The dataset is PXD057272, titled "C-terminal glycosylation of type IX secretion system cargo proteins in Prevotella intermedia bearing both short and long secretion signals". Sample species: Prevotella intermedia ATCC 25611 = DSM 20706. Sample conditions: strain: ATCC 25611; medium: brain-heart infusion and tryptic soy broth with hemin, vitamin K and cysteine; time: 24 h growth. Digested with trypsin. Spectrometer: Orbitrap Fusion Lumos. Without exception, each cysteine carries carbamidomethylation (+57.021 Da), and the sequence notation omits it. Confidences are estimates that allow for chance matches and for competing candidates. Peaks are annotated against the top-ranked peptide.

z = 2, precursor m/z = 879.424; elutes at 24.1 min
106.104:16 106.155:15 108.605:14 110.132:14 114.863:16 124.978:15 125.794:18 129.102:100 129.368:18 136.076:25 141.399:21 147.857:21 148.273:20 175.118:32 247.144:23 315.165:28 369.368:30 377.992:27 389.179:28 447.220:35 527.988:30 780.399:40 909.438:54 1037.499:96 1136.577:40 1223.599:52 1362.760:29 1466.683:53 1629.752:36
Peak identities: y1 +R at 175.118, y6 at 780.399, y7 +E at 909.438, y8 +Q at 1037.499, y9 +V at 1136.577, y10 +S at 1223.599, y12 +NE at 1466.683, y13 +Y at 1629.752, b3-NH3 at 389.179, internal SVQ at 315.165, imm(Y) at 136.076
Best hit: KYNESVQEYNQTVR
ID confidence: 99%
Molecular formula: C75H116N22O27 | Intensity explained: 51% | Bond coverage: 8 of 13 | Measured neutral mass: 1756.833 Da